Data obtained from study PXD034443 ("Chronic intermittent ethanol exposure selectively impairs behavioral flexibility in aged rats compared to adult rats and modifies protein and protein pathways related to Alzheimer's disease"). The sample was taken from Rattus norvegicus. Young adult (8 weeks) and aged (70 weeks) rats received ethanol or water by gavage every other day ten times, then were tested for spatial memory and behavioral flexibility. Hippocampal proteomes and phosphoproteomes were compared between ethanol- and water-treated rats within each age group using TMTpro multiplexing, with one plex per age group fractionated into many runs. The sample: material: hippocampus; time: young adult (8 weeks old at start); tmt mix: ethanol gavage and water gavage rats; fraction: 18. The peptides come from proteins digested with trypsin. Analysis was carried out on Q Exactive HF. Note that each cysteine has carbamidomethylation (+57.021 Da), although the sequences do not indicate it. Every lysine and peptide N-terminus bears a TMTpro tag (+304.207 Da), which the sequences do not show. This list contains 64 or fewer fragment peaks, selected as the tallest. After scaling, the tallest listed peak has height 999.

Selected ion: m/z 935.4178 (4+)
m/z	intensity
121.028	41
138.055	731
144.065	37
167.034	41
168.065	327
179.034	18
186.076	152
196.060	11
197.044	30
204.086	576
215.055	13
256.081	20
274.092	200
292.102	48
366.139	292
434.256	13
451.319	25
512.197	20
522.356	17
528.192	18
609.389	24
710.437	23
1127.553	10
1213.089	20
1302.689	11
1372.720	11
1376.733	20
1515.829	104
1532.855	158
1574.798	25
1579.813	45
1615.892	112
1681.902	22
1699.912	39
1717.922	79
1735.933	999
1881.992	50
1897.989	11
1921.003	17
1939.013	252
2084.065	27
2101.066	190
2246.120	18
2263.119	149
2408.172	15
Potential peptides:
1) EQNFTSAK with an N-glycan of about 2206 Da, composition not settled (strong, 90%)
Explained peaks: 138.055 (HexNAc fragment oxonium) | 144.065 (HexNAc fragment oxonium) | 168.065 (HexNAc-2H2O oxonium) | 186.076 (HexNAc-H2O oxonium) | 204.086 (HexNAc oxonium) | 274.092 (NeuAc-H2O oxonium) | 292.102 (NeuAc oxonium) | 366.139 (HexHexNAc oxonium) | 434.256 (b1) | 451.319 (y1) | 512.197 (HexHexNAcFuc oxonium) | 522.356 (y2) | 528.192 (Hex2HexNAc oxonium) | 609.389 (y3) | 710.437 (y4) | 1213.089 (Y5^2+) | 1532.855 (Y0) | 1735.933 (Y1) | 1881.992 (Y1+Fuc) | 1939.013 (Y2) | 2101.066 (Y3) | 2263.119 (Y4)